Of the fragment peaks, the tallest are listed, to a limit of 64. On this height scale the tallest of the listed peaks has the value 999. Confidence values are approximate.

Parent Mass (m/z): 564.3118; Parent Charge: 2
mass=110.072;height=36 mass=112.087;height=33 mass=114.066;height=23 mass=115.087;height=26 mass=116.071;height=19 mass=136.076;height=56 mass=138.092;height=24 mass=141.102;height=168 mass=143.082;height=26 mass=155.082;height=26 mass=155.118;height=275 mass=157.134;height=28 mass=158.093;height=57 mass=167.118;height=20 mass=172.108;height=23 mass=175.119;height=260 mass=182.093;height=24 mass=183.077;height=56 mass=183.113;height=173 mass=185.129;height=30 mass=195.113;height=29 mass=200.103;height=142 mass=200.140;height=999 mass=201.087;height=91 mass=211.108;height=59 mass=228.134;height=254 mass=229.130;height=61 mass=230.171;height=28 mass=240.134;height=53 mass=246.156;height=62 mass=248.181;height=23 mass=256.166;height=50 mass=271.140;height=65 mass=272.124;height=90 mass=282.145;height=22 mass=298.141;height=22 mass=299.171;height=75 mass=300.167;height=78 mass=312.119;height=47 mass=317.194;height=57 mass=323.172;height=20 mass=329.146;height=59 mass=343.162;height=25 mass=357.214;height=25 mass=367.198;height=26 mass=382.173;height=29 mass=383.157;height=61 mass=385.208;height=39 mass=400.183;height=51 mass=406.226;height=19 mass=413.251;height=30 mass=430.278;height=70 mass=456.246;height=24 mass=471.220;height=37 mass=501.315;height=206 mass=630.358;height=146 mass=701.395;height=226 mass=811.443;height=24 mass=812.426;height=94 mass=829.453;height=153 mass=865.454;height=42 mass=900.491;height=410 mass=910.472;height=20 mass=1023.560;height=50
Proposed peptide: NIAQAEALAAR
Assignment confidence: 0.99
Runners-up: none
Modified residues: none
Elemental formula: C47H82N16O16
Theoretical neutral mass: 1126.6095 Da
Matched intensity: 74%
Backbone bonds with an ion: 9 of 10
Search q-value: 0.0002
Assigned peaks: imm R-NH3 at 112.087, internal AA-CO at 115.087, internal AA at 143.082, internal IA-CO at 157.134, y1-NH3 at 158.093, internal AQ-CO at 172.108, y1 at 175.119, internal AE-H2O at 183.077, internal IA at 185.129, internal AQ at 200.103, a2 at 200.140, internal AE at 201.087, b2-NH3 at 211.108, b2 at 228.134, y2-NH3 at 229.130, y2 at 246.156, internal ALA at 256.166, internal AQA at 271.140, internal AEA at 272.124, b3-NH3 at 282.145, b3 at 299.171, y3-NH3 at 300.167, y3 at 317.194, internal QAE at 329.146, internal AEAL at 385.208, internal AQAE at 400.183, y8-H2O²⁺ at 406.226, y4-NH3 at 413.251, y4 at 430.278, y5 at 501.315, y6 at 630.358, y7 at 701.395, y8-NH3 at 812.426, y8 at 829.453, y9 at 900.491

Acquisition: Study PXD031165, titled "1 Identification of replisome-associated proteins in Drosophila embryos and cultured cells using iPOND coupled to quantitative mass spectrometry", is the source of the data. Species sampled: Drosophila melanogaster. The proteins underwent trypsin digestion. Fragmentation type: HCD.